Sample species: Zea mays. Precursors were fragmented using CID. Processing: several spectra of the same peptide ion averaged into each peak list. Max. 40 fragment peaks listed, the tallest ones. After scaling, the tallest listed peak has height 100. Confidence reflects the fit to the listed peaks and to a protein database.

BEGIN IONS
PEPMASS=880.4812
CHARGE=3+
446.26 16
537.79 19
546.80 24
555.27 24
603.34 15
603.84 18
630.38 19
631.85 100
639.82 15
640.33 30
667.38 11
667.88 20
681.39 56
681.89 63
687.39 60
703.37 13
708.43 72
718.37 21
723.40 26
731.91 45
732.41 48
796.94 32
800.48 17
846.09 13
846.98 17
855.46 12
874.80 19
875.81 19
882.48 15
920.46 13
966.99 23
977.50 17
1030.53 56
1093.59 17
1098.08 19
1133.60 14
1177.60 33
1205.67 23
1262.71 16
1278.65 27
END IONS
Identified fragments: 631.85 [b12^2] | 708.43 [b6] | 681.89 [b13^2 13C] | 687.39 [y7] | 1030.53 [y10] | 681.39 [b13^2] | 732.41 [b14^2 13C] | 731.91 [b14^2] | 1177.60 [y11] | 1278.65 [y12] | 723.40 [b14-17^2] | 546.80 [b10^2] | 555.27 [PASEIG internal] | 1205.67 [b11] | 537.79 [b10-18^2] | 874.80 [prec-17^3] | 630.38 [y6] | 603.84 [b11^2 13C] | 800.48 [y8] | 1262.71 [b12] | 446.26 [y4] | 603.34 [b11^2] | 639.82 [y12^2] | 920.46 [b17^2]
Candidates, best first: {"IRPEVIPASEIGVTFDDIGALADIK": "secure"}
Modifications: none; Molecular formula: C119H195N29O38; Calculated monoisotopic mass: 2638.4218 Da; Share of listed intensity explained: 74%; Cleavages seen: 11 of 24